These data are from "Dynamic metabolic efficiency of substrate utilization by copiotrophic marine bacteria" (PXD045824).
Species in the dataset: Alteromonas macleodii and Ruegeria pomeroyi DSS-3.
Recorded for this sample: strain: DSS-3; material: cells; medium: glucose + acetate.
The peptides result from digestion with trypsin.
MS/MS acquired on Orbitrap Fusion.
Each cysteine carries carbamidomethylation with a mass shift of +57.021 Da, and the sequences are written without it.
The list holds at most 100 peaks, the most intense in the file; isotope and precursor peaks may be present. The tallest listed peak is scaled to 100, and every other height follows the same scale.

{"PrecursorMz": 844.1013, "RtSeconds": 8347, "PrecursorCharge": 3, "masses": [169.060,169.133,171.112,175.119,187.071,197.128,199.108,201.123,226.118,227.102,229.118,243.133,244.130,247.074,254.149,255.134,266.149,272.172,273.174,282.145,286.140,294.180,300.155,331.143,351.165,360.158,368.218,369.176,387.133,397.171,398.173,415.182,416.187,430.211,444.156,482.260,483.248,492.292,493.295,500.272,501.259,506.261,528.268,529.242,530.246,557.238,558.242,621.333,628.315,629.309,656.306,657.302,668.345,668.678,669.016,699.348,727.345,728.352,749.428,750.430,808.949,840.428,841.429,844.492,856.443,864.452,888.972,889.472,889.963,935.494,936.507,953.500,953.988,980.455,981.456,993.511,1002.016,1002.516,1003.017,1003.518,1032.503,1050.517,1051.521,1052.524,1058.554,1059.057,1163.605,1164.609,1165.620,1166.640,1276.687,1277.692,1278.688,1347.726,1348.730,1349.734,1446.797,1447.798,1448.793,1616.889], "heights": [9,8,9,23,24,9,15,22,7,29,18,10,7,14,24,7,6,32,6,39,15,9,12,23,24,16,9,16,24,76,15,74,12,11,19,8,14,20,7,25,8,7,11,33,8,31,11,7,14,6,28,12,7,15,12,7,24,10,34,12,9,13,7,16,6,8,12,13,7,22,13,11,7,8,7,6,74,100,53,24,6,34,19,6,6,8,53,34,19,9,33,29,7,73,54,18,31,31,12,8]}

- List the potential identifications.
  EGLDIPECGLVAILDADKEGFLR
Conf.: 0.99

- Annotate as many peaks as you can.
  - 175.12: y1
- 492.29: y4
- 621.33: y5
- 749.43: y6
- 864.45: y7
- 935.49: y8
- 1050.52: y9
- 1163.61: y10
- 1276.69: y11
- 1347.73: y12
- 1446.80: y13
- 1616.89: y15
- 808.95: y15++
- 888.97: y16++
- 953.50: y17++
- 1002.02: y18++
- 1058.55: y19++
- 187.07: b2
- 300.16: b3
- 415.18: b4
- 528.27: b5
- 1032.50: y9-H2O
- 993.51: y18-NH3++
- 169.06: b2-H2O
- 282.15: b3-H2O
- 397.17: b4-H2O
- 500.27: a5
- 171.11: int GL
- 199.11: int PE-CO
- 201.12: int LD-CO
- 227.10: int PE
- 229.12: int LD
- 244.13: int DK
- 286.14: int GLD
- 331.14: int CGL
- 387.13: int PEC
- 430.21: int CGLV
- 444.16: int PECG
- 557.24: int PECGL
- 656.31: int PECGLV
- 398.17: b4-H2O M+1
- 416.19: b4 M+1
- 493.30: y4 M+1
- 558.24: int PECGL M+1
- 750.43: y6 M+1
- 889.47: y16++ M+1
- 1002.52: y18++ M+1
- 1003.02: y18++ M+2
- 1003.52: y18++ M+3
- 1051.52: y9 M+1
- 1052.52: y9 M+2
- 1059.06: y19++ M+1
- 1164.61: y10 M+1
- 1165.62: y10 M+2
- 1277.69: y11 M+1
- 1278.69: y11 M+2
- 1348.73: y12 M+1
- 1349.73: y12 M+2
- 1447.80: y13 M+1
- 1448.79: y13 M+2